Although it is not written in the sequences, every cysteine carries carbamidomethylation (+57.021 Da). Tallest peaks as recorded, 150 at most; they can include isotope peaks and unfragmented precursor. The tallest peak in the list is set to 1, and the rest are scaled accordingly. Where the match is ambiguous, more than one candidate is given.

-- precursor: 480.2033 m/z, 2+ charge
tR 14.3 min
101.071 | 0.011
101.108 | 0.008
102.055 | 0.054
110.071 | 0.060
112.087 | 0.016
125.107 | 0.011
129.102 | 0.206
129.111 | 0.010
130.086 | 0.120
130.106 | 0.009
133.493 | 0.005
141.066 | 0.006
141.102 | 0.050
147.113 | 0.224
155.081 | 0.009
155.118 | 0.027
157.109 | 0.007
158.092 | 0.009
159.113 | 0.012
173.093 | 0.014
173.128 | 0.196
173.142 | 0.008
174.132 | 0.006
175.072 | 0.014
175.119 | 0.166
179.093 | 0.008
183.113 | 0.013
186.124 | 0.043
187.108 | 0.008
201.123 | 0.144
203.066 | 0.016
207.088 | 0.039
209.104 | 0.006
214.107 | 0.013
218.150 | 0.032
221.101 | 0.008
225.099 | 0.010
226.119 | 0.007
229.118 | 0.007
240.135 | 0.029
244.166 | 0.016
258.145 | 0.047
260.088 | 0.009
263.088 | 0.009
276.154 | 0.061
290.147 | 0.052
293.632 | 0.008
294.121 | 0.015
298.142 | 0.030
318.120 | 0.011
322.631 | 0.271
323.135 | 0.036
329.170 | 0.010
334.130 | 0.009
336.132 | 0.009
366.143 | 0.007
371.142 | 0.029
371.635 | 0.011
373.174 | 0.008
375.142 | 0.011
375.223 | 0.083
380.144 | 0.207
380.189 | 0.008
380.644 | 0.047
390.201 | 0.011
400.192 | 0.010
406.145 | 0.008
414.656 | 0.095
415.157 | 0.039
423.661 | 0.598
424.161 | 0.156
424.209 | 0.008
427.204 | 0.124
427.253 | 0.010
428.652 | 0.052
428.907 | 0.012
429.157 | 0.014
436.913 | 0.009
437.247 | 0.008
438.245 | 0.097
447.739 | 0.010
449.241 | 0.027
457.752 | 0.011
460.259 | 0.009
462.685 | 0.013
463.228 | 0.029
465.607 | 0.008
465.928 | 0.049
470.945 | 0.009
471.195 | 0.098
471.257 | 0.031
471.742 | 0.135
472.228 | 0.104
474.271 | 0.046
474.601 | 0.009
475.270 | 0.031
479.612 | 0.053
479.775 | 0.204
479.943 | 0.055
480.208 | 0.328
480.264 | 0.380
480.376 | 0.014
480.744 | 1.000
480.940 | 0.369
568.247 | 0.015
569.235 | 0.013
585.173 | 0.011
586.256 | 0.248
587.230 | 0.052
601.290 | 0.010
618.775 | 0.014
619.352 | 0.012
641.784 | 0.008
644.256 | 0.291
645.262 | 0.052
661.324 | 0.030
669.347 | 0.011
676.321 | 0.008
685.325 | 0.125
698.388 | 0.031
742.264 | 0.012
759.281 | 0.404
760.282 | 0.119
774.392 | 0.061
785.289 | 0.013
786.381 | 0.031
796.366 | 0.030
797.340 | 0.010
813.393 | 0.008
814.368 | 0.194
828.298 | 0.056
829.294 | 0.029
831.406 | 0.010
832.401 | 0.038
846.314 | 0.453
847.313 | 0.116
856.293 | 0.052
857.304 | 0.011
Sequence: LSDGCHDR [99%]
Calculated monoisotopic mass: 958.3927 Da; Precursor error: -0.7 ppm; Intensity explained: 43%; Cleavages seen: 7 of 7; Protein: WW domain-containing adapter protein with coiled-coil (WAC, Q9BTA9); Position in protein: 11-18; Taxon: Homo sapiens; Precursor neutral mass: 958.392 Da; Residues the ladder does not order: none
Ion assignments: 110.071 [imm(H)], 112.087 [imm(R-NH3)], 157.109 [y(1)-H2O], 158.092 [y(1)-NH3], 173.128 [a(2)], 174.132 [a(2) isotope], 175.072 [internal-SD-CO], 175.119 [y(1)], 183.113 [b(2)-H2O], 201.123 [b(2)], 203.066 [internal-SD], 260.088 [internal-SDG], 290.147 [y(2)], 294.121 [y(4)²⁺], 298.142 [b(3)-H2O], 322.631 [y(5)²⁺], 323.135 [y(5)²⁺ isotope], 371.142 [y(6)-H2O²⁺], 371.635 [y(6)-NH3²⁺], 373.174 [b(4)], 380.144 [y(6)²⁺], 380.644 [y(6)²⁺ isotope], 414.656 [y(7)-H2O²⁺], 415.157 [y(7)-H2O²⁺ isotope], 423.661 [y(7)²⁺], 424.161 [y(7)²⁺ isotope], 427.204 [y(3)], 471.195 [precursor-H2O²⁺], 587.230 [y(4)], 644.256 [y(5)], 645.262 [y(5) isotope], 759.281 [y(6)], 760.282 [y(6) isotope], 785.289 [b(7)], 828.298 [y(7)-H2O], 829.294 [y(7)-H2O isotope], 846.314 [y(7)], 847.313 [y(7) isotope]

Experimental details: Species sampled: Homo sapiens. The peptides come from proteins digested with trypsin. Fragmentation: HCD.